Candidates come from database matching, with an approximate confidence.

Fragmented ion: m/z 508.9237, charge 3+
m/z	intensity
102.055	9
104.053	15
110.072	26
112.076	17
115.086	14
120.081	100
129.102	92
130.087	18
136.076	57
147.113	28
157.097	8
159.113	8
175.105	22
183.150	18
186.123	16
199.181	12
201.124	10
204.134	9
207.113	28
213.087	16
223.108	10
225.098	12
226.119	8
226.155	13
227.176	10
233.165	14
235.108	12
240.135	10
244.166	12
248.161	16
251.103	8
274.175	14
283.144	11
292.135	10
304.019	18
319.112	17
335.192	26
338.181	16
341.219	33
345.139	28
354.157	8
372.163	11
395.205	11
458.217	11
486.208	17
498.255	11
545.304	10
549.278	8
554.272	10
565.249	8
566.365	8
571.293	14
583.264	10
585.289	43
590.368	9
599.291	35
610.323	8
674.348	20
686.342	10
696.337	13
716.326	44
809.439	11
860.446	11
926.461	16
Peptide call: GGFSHIPIMSYSTK
ID confidence: 99%
Alternative assignments: none
Formula: C69H105N17O20S
Monoisotopic mass: 1523.7442 Da
Organism: Helicobacter cinaedi
Neutral mass: 1523.749 Da
Order not shown by the fragments: G1-H5, P7-I8
Annotation: M immonium 104.053; H immonium 110.072; F immonium 120.081; y1-H2O 129.102; y1-NH3 130.087; Y immonium 136.076; y1 147.113; internal FS-CO 207.113; internal SY-CO 223.108; internal SH 225.098; internal FS 235.108; y2 248.161; internal SY 251.103; y3 335.192; internal SHI 338.181; internal FSH-H2O 354.157; internal FSH 372.163; a5 458.217; b5 486.208; y4 498.255; a6 571.293; y5 585.289; b6 599.291; y6 716.326; y8 926.461

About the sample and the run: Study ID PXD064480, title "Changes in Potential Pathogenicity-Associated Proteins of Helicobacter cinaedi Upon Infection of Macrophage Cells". Sample organism: Helicobacter cinaedi CCUG 18818 = ATCC BAA-847. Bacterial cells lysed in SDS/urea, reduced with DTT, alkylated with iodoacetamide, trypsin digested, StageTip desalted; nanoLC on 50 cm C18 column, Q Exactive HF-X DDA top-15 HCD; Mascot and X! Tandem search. Experimental condition: strain: ATCC BAA-847. Proteolytic enzyme: trypsin.